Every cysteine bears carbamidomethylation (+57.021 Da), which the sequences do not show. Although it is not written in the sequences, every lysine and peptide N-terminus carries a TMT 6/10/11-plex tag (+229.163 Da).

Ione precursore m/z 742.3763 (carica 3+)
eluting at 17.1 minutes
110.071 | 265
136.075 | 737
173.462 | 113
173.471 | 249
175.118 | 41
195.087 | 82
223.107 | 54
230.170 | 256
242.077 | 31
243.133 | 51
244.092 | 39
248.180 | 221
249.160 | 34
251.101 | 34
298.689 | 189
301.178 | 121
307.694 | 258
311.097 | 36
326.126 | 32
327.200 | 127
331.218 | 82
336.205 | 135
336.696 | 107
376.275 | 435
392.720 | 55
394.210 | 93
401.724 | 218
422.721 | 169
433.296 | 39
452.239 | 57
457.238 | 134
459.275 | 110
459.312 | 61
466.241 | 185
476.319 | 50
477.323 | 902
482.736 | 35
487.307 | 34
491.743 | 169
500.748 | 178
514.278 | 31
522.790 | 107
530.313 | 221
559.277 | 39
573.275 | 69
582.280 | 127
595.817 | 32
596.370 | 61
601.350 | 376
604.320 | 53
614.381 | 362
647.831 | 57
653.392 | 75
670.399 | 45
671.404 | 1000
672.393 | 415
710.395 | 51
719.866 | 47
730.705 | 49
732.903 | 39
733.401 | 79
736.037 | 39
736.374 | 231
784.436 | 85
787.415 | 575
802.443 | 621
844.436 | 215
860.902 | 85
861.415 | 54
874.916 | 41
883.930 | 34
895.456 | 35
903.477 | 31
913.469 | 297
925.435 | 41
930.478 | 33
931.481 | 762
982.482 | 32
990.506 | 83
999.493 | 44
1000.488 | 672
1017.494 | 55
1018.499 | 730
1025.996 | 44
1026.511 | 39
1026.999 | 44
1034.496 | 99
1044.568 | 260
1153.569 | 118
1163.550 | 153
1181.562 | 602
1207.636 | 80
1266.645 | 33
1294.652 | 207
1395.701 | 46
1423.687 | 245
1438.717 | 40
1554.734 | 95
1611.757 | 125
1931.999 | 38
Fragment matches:
ion	m/z
y1 +K	376.275
y2 +T	477.323
y3 +H	614.381
y3^2+	307.694
y4 +G	671.404
y4^2+	336.205
y5 +M	802.443
y5^2+	401.724
y6^2+ +E	466.241
y7 +L	1044.568
y7^2+	522.790
y8 +Y	1207.636
y8^2+	604.320
y9^2+ +S	647.831
y11 +GS	1438.717
y11^2+	719.866
y15^2+	883.930
b1 +T	331.218
b2 +Q	459.275
b3 +A	530.313
b4 +A	601.350
b5 +A	672.393
b6 +D	787.415
b7 +G	844.436
b9 +SS	1018.499
b10 +Y	1181.562
b11 +L	1294.652
b12 +E	1423.687
b13 +M	1554.734
b14 +G	1611.757
b15^2+ +H	874.916
b16^2+ +T	925.435
y2-H2O	459.312
y3-H2O	596.370
y3-H2O^2+	298.689
y4-H2O	653.392
y4-H2O^2+	327.200
y5-H2O	784.436
y5-H2O^2+	392.720
y6-H2O^2+	457.238
y7-NH3^2+	514.278
b9-H2O	1000.488
b10-H2O	1163.550
a9	990.506
a10	1153.569
a11	1266.645
a12	1395.701
prec-H2O^3+	736.374
int GH	195.087
int SY-CO	223.107
int LE	243.133
int ADG	244.092
int SY	251.101
int MGH	326.126
imm H	110.071
imm Y	136.075
whole tag	230.170
Peptide: TQAAADGSSYLEMGHTK (near certain)
Monoisotopic mass: 2224.1200 Da; Error: -5.8 ppm; From protein: Uncharacterized protein (CTHT_0055610, G0SC21); Species: Chaetomium thermophilum; Observed mass: 2224.107 Da

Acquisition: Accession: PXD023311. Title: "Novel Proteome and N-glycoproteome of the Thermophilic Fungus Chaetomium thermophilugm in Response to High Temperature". Sample source (organism): Thermochaetoides thermophila. Experimental condition: strain: CGMCC 3.17990; material: mycelium; medium: CCM medium; time: 3 days growth; temperature: 30, 50 and 55 °C mixed in one TMT set; fraction: 15. The proteins had been digested by trypsin. Fragmentation by HCD; spectra measured on Q Exactive Plus.